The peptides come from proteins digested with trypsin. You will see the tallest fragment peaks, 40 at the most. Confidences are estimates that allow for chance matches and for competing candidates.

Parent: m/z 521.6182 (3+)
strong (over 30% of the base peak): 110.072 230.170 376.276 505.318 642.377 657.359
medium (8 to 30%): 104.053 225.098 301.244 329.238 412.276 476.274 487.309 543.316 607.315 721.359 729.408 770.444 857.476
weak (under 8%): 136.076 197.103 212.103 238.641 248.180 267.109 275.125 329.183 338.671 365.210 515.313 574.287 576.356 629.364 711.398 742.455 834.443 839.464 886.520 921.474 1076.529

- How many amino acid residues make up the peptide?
  Residue count: 9.

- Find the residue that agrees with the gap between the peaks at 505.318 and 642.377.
  They sit 137.059 apart, and that matches histidine (H) (residue mass 137.059).

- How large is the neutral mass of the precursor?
  1561.833 Da, from (m/z − 1.00728) × 3.

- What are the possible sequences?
  * (+229.16)-VM(+15.99)MNLSHEK(+229.16) - near certain

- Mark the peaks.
  m/z 110.072: imm H
m/z 505.318: y(2)
m/z 376.276: y(1)
m/z 642.377: y(3)
m/z 657.359: b(4)-CH4SO
m/z 230.170: cleaved tag
m/z 301.244: a(1)
m/z 476.274: b(2)
m/z 729.408: y(4)
m/z 721.359: b(4)
m/z 329.238: b(1)
m/z 412.276: b(2)-CH4SO
m/z 543.316: b(3)-CH4SO
m/z 857.476: b(6)-CH4SO
m/z 770.444: b(5)-CH4SO
m/z 487.309: y(2)-H2O
m/z 607.315: b(3)
m/z 104.053: imm M
m/z 225.098: SH internal
m/z 711.398: y(4)-H2O
m/z 267.109: HE internal
m/z 834.443: b(5)
m/z 197.103: SH-CO internal
m/z 365.210: y(4)++
m/z 921.474: b(6)

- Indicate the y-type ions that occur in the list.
  y1, y2, y3 and y4.

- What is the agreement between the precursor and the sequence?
  Calc. m/z 521.6193, error -2.2 ppm.

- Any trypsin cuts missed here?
  None were missed.